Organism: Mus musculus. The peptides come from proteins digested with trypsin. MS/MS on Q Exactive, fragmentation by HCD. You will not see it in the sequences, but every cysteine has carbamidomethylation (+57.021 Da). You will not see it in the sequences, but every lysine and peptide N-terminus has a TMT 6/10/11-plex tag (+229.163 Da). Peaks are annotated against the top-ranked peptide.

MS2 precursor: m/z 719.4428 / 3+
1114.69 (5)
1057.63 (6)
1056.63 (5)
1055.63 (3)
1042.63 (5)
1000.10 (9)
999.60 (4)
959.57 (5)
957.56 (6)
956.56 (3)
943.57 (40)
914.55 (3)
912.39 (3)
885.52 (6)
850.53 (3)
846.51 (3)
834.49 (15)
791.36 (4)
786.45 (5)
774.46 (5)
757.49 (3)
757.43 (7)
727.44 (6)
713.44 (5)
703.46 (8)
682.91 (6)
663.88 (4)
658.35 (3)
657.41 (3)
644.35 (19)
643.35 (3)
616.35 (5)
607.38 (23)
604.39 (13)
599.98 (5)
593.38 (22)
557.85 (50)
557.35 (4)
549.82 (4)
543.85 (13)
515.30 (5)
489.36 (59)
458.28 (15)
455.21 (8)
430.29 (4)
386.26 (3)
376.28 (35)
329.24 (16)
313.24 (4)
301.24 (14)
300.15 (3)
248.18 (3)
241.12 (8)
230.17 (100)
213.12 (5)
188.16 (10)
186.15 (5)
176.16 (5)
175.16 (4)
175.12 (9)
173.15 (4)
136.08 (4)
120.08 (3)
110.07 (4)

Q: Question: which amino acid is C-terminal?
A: Lysine [K].

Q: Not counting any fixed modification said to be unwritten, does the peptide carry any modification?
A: Yes. Mods: methylation on E9.

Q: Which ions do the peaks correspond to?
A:
- y1 +K, 376.28
- y2 +I, 489.36
- y3 +D, 604.39
- y4 +V, 703.46
- y5 +E(me), 846.51
- y6 +P, 943.57
- y7 +V, 1042.63
- y12^2+, 914.55
- b1 +V, 329.24
- b2 +E, 458.28
- b3 +G, 515.30
- b4 +E, 644.35
- b5 +I, 757.43
- b6 +K, 1114.69
- b6^2+, 557.85
- b7^2+ +V, 607.38
- b9^2+ +PE(me), 727.44
- b11^2+ +VD, 834.49
- a1, 301.24
- a2, 430.29
- a4, 616.35
- p-H2O^3+, 713.44
- int. PE(me)-CO, 213.12
- int. PE(me), 241.12
- int. PE(me)VD, 455.21
- int. GEIK, 657.41
- tag ion, 230.17

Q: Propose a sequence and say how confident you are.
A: VEGEIKVPE(me)VDIK
Confidence: fairly confident

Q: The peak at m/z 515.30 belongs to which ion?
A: The ion at m/z 515.30 is b3, corresponding to the first 3 residues (VEG), charge 1+.

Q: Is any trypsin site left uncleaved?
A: The sequence shows 1: after K6.

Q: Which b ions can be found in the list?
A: b1, b2, b3, b4, b5, b6, b7, b9 and b11.

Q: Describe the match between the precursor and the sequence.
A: The mass error is -0.3 ppm, as the calculated m/z is 719.4430.